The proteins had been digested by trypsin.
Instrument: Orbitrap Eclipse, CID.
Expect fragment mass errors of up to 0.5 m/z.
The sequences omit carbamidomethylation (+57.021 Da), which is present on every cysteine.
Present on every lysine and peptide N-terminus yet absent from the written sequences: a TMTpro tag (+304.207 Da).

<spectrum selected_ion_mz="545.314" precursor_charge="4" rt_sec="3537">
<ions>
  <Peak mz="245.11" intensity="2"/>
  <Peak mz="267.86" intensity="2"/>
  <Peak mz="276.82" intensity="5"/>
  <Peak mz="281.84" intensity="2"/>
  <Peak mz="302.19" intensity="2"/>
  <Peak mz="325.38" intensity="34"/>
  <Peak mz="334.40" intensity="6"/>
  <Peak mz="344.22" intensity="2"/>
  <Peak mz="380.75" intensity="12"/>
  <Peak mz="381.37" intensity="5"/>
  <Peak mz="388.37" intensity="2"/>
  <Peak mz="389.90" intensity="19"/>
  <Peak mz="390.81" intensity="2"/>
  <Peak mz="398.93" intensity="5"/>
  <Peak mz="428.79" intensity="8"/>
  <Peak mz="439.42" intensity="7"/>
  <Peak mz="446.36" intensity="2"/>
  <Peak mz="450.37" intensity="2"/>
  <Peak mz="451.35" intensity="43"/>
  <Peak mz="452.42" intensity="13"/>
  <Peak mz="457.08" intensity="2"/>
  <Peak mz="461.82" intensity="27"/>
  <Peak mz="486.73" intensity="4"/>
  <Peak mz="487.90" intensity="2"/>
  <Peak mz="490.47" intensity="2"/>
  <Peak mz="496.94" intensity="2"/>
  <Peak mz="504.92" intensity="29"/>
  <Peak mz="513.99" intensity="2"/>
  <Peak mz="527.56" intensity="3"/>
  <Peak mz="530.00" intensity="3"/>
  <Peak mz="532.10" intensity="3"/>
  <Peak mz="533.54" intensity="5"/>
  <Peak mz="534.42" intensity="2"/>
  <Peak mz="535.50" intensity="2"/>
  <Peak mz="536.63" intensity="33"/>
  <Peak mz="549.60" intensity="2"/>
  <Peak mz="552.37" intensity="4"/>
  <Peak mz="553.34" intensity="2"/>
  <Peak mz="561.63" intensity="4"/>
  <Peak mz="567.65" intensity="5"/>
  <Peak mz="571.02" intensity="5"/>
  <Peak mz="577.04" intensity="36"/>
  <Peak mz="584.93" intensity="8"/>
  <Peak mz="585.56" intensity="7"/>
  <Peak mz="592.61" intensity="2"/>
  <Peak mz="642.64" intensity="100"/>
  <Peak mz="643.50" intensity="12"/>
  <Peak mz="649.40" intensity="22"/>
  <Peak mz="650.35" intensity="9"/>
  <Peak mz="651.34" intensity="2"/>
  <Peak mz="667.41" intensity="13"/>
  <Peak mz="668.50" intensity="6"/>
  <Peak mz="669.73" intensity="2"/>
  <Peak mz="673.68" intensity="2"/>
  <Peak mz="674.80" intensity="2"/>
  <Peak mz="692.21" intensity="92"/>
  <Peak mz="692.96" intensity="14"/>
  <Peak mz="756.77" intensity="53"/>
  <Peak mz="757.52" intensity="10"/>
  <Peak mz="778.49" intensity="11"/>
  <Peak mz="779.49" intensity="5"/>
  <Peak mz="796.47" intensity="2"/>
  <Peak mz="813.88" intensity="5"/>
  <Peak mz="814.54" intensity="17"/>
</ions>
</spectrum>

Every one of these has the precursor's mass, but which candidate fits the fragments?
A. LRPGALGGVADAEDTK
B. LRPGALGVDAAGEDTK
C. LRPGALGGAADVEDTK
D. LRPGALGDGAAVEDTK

Answer: C
Matched ions (b and y): 14 for A, 13 for B, 16 for C and 13 for D.

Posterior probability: 99%
Interpreted peaks: 451.35 y_1, 452.42 y_1 iso1, 504.92 b_8-H2O²⁺, 513.99 b_8²⁺, 552.37 y_2, 577.04 y_8²⁺, 584.93 b_10²⁺, 642.64 b_11²⁺, 649.40 y_3-H2O, 650.35 y_3-H2O iso1, 667.41 y_3, 668.50 y_3 iso1, 692.21 b_12²⁺, 756.77 b_13²⁺, 778.49 y_4-H2O, 796.47 y_4